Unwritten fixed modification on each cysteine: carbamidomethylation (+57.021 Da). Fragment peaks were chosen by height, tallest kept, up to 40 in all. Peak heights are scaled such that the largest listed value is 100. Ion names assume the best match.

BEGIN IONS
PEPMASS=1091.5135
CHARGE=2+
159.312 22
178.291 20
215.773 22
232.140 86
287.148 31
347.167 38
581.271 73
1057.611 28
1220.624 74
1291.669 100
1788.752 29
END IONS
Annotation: 1291.669 [y12]; 232.140 [y2]; 1220.624 [y11]; 581.271 [y5]; 347.167 [y3]; 287.148 [a2]
Best hit: QWFGQEDAPSLQTLSFN[Deamidated]GR
Confidence: probable
Close rivals: none
Mods: deamidation on N17
Monoisotopic mass: 2181.0127 Da
Share of listed intensity explained: 77%
Bonds covered: 5 of 18
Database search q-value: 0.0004
Protein match: Type IX secretion system membrane protein PorP/SprF (Fjoh_1677, A5FJB8)
Residues: 58-76
Species: Flavobacterium johnsoniae
Neutral mass: 2181.012 Da
Stretches of unproven order: Q1-D7, P9-L14, S15-F16, G18-R19

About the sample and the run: Origin (species): Flavobacterium johnsoniae. The sample: strain: CJ1827 (streptomycin-resistant derivative of ATCC 17061); material: cell lysate; medium: Casitone Yeast Extract (CYE); extract: anti-GFP co-immunoprecipitation after DSSO cross-linking. The enzyme used for digestion was trypsin. Instrument = Q Exactive Plus. These are deconvoluted peaks, so an ion of higher charge, the precursor included, can appear at its 1+ m/z.